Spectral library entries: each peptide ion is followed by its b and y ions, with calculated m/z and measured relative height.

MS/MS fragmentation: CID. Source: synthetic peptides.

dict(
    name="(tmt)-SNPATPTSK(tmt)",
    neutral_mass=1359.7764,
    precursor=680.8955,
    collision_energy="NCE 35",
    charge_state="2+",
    mass=np.array([317.202, 331.208, 376.276, 381.732, 431.245, 463.308, 465.777, 528.298, 564.355, 599.335, 661.408, 700.383, 762.456, 833.493, 898.483, 930.546, 985.515, 1044.589]),
    y=np.array([17, 1, 11, 2, 38, 11, 4, 6, 4, 35, 100, 42, 34, 6, 4, 67, 8, 14]),
    ann=["b1", "y4(2+)", "y1", "y5(2+)", "b2", "y2", "y7(2+)", "b3", "y3", "b4", "y4", "b5", "y5", "y6", "b7", "y7", "b8", "y8"]
)

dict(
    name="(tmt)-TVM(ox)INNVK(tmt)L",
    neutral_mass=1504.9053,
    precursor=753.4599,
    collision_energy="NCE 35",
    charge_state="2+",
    mass=np.array([331.218, 430.286, 489.360, 577.322, 588.428, 687.913, 690.406, 702.471, 804.449, 816.514, 918.492, 929.598, 1017.560, 1076.634, 1175.702]),
    y=np.array([48, 62, 100, 24, 30, 88, 21, 33, 13, 77, 19, 53, 39, 40, 26]),
    ann=["b1", "b2", "y2", "b3", "y3", "b8(2+)", "b4", "y4", "b5", "y5", "b6", "y6", "b7", "y7", "y8"]
)

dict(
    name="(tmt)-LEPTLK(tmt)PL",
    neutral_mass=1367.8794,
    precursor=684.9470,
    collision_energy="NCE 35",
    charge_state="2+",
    mass=np.array([229.155, 343.254, 472.297, 569.350, 570.873, 586.413, 619.400, 670.397, 699.497, 783.481, 800.544, 897.597, 1026.640, 1140.739]),
    y=np.array([2, 14, 53, 1, 100, 6, 3, 5, 3, 6, 6, 62, 14, 3]),
    ann=["y2", "b1", "b2", "b3", "b6(2+)", "y3", "b7(2+)", "b4", "y4", "b5", "y5", "y6", "y7", "b6"]
)

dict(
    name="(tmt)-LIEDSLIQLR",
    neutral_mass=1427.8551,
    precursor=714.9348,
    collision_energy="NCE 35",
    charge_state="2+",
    mass=np.array([288.203, 343.254, 416.262, 456.338, 529.346, 585.381, 642.430, 700.408, 729.462, 787.440, 844.489, 900.524, 973.531, 1013.608, 1086.615, 1141.667, 1254.751]),
    y=np.array([2, 25, 3, 16, 4, 18, 4, 69, 100, 14, 23, 32, 28, 23, 40, 15, 10]),
    ann=["y2", "b1", "y3", "b2", "y4", "b3", "y5", "b4", "y6", "b5", "y7", "b6", "y8", "b7", "y9", "b8", "b9"]
)

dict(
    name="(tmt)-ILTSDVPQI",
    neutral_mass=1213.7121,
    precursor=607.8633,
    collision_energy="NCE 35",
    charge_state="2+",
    mass=np.array([357.213, 456.338, 759.445, 858.513, 1083.625]),
    y=np.array([73, 2, 2, 100, 1]),
    ann=["y3", "b2", "b5", "b6", "b8"]
)